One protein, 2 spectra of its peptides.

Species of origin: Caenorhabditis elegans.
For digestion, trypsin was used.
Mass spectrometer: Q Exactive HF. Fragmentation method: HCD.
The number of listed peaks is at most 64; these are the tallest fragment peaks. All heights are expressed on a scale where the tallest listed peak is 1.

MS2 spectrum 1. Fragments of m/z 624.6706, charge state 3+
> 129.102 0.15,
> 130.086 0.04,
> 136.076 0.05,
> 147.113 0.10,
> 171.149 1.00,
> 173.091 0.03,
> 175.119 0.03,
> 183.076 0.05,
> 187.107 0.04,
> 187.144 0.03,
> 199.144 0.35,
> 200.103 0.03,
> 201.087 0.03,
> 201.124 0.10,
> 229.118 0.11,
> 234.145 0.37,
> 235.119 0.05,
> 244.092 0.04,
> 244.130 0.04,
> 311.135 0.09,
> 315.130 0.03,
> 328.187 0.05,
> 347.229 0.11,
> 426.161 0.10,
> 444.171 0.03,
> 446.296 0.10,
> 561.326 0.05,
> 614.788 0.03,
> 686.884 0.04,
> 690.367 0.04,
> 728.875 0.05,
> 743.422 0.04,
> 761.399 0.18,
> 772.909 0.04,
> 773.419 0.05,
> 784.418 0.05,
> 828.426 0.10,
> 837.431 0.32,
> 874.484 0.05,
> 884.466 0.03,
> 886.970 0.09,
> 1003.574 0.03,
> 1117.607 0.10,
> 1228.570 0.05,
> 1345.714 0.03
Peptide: VVEAQDIDKIAEDVISK
Est. probability: 0.99
Close rivals: n/a
Interpreted peaks:
- 147.113: y(1)
- 234.145: y(2)
- 347.229: y(3)
- 446.296: y(4)
- 561.326: y(5)
- 690.367: y(6)
- 761.399: y(7)
- 874.484: y(8)
- 1117.607: y(10)
- 1345.714: y(12)
- 772.909: y(14)^2
- 837.431: y(15)^2
- 886.970: y(16)^2
- 199.144: b(2)
- 328.187: b(3)
- 129.102: y(1)-H2O
- 130.086: y(1)-NH3
- 728.875: y(13)-NH3^2
- 828.426: y(15)-H2O^2
- 171.149: a(2)
- 173.091: int(EA-CO)
- 183.076: int(EA-H2O)
- 200.103: int(AQ)
- 201.087: int(EA)
- 201.124: int(IS)
- 229.118: int(VE)
- 244.092: int(QD)
- 244.130: int(DK)
- 315.130: int(AQD)
- 444.171: int(EAQD)

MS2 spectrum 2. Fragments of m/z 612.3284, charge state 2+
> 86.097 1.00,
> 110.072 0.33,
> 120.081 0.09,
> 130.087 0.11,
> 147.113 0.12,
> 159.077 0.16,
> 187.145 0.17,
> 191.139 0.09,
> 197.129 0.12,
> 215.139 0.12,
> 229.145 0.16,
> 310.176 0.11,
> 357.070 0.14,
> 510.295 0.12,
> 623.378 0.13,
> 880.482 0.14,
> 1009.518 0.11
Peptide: ITEQEISIYK
Est. probability: 0.99
Close rivals: n/a
Interpreted peaks:
- 147.113: y(1)
- 310.176: y(2)
- 510.295: y(4)
- 623.378: y(5)
- 880.482: y(7)
- 1009.518: y(8)
- 215.139: b(2)
- 130.087: y(1)-NH3
- 197.129: b(2)-H2O
- 187.145: a(2)
- 86.097: imm(L/I)

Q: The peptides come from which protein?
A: TOG domain-containing protein (gcn-1, B3CJ34).